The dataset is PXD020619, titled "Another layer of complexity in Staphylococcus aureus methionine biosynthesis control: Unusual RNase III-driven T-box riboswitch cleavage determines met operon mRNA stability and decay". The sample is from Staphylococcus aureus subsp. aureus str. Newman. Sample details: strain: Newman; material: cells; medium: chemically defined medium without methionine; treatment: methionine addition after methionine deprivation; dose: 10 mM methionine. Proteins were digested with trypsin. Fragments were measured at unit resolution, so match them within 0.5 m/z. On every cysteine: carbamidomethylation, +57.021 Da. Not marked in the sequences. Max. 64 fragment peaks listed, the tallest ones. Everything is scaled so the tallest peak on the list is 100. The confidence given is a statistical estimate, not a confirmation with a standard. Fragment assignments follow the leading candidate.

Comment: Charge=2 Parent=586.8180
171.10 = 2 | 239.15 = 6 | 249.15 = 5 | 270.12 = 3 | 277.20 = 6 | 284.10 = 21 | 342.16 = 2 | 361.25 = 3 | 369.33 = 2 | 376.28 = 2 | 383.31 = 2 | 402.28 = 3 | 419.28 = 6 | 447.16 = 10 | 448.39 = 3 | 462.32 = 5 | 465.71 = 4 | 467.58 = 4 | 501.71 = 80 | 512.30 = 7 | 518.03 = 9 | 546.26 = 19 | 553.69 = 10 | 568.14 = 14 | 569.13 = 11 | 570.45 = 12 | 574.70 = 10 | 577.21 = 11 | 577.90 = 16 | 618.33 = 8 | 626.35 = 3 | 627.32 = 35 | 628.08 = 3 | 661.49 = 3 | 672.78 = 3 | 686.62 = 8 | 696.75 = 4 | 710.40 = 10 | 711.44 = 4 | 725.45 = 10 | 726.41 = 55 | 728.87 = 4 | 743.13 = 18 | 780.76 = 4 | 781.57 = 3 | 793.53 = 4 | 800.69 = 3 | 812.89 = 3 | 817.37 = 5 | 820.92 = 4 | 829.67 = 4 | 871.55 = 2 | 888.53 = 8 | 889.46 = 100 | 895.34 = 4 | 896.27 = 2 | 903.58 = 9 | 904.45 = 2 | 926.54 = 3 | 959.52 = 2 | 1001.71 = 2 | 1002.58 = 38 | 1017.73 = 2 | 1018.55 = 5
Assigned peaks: b2 171.10 | y2 270.12 | b3 284.10 | y3 383.31 | a4 419.28 | b4 447.16 | y8²⁺ 501.71 | y4 512.30 | b5 546.26 | parent-H2O²⁺ 577.90 | y5 627.32 | b6 661.49 | y6 726.41 | y7 889.46 | b8 903.58 | b8 13C 904.45 | y8 1002.58 | b9 1018.55
ID: GIIYVDEIDK(+8.01), almost certain
Formula: C47[13C]6H85N9[15N]2O18; Monoisotopic mass: 1171.6216 Da; From protein: ATP-dependent Clp protease ATP-binding subunit ClpX (clpX, A6QHK8); Protein's organism: Staphylococcus aureus; Precursor neutral mass: 1171.621 Da; Residues whose order the peaks leave open: G1-I2